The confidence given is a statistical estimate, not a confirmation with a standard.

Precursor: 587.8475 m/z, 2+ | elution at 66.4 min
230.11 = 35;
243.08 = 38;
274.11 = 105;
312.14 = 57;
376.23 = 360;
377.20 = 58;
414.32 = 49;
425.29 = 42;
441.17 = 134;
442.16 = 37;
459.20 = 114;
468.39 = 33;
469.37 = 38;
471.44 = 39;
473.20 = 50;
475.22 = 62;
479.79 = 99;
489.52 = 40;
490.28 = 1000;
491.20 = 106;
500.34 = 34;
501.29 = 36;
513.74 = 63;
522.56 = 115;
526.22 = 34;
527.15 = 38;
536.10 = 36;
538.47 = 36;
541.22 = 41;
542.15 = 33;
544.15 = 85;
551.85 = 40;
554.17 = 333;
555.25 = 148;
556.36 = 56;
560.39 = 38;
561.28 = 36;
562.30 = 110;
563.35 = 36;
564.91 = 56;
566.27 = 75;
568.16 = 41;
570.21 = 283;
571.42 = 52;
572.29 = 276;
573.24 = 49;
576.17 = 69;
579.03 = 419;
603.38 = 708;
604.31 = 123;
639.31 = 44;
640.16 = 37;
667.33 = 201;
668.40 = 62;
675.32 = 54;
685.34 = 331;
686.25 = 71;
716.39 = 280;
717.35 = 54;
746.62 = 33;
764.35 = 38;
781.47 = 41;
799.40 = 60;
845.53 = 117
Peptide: ESIEIINK[+229.1629]
Confidence: 99%
Other possibilities: n/a
PTMs: a TMT 6/10/11-plex tag on K8
Calculated mass: 1173.6808 Da
Precursor mass error: -0.3 ppm
Intensity explained: 71%
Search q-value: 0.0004
Organism: Homo sapiens
Fragment assignments: 312.14: b3-H2O | 376.23: y1 | 377.20: y1 isotope | 441.17: b4-H2O | 442.16: b4-H2O isotope | 459.20: b4 | 479.79: y6 2+ | 490.28: y2 | 491.20: y2 isotope | 554.17: b5-H2O | 555.25: b5-H2O isotope | 572.29: b5 | 573.24: b5 isotope | 579.03: precursor-H2O 2+ | 603.38: y3 | 604.31: y3 isotope | 667.33: b6-H2O | 668.40: b6-H2O isotope | 685.34: b6 | 686.25: b6 isotope | 716.39: y4 | 717.35: y4 isotope | 781.47: b7-H2O | 799.40: b7 | 845.53: y5

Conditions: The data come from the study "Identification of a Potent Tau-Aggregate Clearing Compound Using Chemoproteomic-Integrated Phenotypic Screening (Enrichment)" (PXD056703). Sample: Homo sapiens. Conditions of this sample: strain: SH-SY5Y; material: cell lysate; extract: streptavidin enrichment of probe-labelled proteins. The digestion used trypsin. Spectra were acquired by CID fragmentation; the instrument was Orbitrap Fusion Lumos. MS2 resolution: low (0.5 m/z tolerance).